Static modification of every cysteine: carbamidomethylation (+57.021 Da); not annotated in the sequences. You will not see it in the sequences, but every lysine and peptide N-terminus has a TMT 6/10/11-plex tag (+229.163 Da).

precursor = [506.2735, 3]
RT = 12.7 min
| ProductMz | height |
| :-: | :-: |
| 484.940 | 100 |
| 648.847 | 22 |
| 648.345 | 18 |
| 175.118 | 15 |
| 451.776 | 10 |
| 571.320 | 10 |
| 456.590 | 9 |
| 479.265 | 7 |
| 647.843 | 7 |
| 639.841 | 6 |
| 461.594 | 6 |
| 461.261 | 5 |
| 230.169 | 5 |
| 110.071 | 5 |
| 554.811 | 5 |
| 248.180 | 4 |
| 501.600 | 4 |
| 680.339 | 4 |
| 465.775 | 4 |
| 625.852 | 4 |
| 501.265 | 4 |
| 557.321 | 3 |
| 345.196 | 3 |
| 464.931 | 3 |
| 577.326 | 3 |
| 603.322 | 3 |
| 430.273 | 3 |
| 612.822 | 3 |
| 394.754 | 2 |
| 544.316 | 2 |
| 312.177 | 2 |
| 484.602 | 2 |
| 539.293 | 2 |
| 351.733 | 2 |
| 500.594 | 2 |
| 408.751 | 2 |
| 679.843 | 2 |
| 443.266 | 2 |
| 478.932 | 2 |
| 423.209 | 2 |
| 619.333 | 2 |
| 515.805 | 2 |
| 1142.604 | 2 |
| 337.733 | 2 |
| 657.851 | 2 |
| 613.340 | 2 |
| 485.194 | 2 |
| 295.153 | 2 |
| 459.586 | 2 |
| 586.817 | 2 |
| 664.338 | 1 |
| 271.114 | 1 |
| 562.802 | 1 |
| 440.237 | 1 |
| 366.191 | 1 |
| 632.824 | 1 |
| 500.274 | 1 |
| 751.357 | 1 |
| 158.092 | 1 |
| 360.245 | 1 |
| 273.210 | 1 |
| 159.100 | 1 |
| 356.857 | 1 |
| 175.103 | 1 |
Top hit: DKNNM[+15.9949]QHR
Confidence: 0.90
Mods: oxidation on M5 | Theoretical neutral mass: 1515.7982 Da | Bond coverage: 7 of 7
Peak labels:
110.071 imm. H
158.092 y1-NH3
175.118 y1
230.169 whole tag
295.153 y2-NH3
312.177 y2
345.196 b1
351.733 b2++
408.751 b3++
423.209 y3-NH3
440.237 y3
465.775 b4++
484.940 parent-CH4SO+++
500.274 parent-H2O+++
500.594 parent-NH3+++
539.293 b5++
554.811 y7-CH4SO++
586.817 y7++
603.322 b6++
751.357 y6-CH4SO

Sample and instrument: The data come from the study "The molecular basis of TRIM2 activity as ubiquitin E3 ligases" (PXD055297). Species listed for the study: Homo sapiens and Mus musculus. The proteins were cleaved with trypsin. Peptides were fragmented with HCD.